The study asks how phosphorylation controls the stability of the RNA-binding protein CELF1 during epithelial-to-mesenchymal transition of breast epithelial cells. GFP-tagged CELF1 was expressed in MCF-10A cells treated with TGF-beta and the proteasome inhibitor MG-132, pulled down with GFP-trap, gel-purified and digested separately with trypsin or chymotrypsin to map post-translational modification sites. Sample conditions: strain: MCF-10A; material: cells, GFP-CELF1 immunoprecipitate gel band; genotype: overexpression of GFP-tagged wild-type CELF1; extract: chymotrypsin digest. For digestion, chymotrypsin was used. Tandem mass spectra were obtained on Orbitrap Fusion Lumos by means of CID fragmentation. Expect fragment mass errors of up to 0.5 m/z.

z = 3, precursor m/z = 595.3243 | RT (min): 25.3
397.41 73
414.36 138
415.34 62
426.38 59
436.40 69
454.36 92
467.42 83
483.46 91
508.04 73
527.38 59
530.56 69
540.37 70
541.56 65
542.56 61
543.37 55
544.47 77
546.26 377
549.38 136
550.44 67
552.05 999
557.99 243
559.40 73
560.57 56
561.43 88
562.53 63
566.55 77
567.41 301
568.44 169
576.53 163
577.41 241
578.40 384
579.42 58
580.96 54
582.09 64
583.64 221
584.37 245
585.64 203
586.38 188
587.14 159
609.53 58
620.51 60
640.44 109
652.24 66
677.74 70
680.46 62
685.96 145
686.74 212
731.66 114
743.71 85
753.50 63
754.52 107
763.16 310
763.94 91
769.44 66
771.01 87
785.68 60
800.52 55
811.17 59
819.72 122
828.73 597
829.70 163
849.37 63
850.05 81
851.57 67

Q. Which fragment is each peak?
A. [(454.36, "y4"), (567.41, "y5"), (680.46, "y6"), (851.57, "y8"), (426.38, "y8²⁺"), (743.71, "y13²⁺"), (828.73, "y15²⁺"), (414.36, "b4"), (561.43, "b5"), (467.42, "b8²⁺"), (763.16, "b14²⁺"), (552.05, "b15³⁺"), (549.38, "y5-H2O")]

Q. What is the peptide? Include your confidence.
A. KGIDFKEDGNILGHKL (prob. 0.99)

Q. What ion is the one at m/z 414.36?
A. The peak at m/z 414.36 is b4: the first 4 residues (KGID), charge 1+.

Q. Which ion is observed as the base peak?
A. m/z 552.05 is identified as b15³⁺, representing the first 15 residues (KGIDFKEDGNILGHK), charge 3+.

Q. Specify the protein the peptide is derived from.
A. Green fluorescent protein (GFP, P42212, Aequorea victoria), residues 126 to 141.